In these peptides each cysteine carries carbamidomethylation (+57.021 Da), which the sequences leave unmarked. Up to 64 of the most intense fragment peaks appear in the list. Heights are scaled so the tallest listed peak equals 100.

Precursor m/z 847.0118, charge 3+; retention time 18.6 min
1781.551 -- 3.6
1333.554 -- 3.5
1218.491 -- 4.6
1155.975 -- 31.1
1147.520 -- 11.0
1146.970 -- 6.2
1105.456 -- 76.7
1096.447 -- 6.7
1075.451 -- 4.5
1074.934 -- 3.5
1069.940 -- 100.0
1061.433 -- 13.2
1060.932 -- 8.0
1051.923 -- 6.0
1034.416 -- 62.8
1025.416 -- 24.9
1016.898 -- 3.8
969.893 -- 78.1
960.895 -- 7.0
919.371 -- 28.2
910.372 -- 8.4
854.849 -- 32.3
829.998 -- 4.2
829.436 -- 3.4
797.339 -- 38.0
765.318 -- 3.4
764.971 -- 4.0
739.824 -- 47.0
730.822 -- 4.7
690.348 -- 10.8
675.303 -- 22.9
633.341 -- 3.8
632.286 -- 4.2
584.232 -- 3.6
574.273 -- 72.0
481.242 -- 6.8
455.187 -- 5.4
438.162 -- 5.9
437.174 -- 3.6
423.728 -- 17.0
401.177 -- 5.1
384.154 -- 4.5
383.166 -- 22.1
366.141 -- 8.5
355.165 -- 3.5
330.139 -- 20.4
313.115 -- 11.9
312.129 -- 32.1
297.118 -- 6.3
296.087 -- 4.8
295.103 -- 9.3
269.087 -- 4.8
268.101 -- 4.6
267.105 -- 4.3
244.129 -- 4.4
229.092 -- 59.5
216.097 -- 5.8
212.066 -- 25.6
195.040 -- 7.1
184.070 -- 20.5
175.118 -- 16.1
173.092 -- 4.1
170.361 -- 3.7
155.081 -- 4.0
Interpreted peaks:
175.118  y1 +R
690.348  y8
423.728  y9++ +R
481.242  y10++ +D
574.273  y12++ +GE
675.303  y14++ +SD
739.824  y15++ +E
797.339  y16++ +D
854.849  y17++ +D
919.371  y18++ +E
969.893  y19++ +T
1034.416  y20++ +E
1069.940  y21++ +A
1105.456  y22++ +A
1155.975  y23++ +T
229.092  b2 +NN
330.139  b3 +T
401.177  b4 +A
730.822  y15-H2O++
910.372  y18-H2O++
960.895  y19-H2O++
1025.416  y20-H2O++
1060.932  y21-H2O++
1096.447  y22-H2O++
1146.970  y23-H2O++
212.066  b2-NH3
312.129  b3-H2O
313.115  b3-NH3
383.166  b4-H2O
384.154  b4-NH3
455.187  b5-NH3
584.232  b6-NH3
155.081  int(TA-H2O)
173.092  int(TA)
216.097  int(NT)
244.129  int(TAA)
1061.433  y21-H2O++ isotope
Shortlist:
* NNTAAETEDDESDGEDRGGGTSGVR - near certain, 99%
Calculated monoisotopic mass: 2538.0338 Da
Backbone bonds with an ion: 15 of 24
Protein match: Isoform 2 of Nipped-B-like protein (NIPBL, Q6KC79-2)
Residues: 2661-2685
Protein's organism: Homo sapiens
Neutral mass: 2538.014 Da

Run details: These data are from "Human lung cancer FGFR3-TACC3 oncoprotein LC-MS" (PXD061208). The biological source of the sample is Homo sapiens. Recorded for this sample: strain: A549; material: cell lysate immunoprecipitate; genotype: FGFR3 overexpression; extract: anti-FLAG immunoprecipitation. The proteins were cleaved with trypsin. Instrument used: Orbitrap Exploris 480. Fragmentation used: HCD.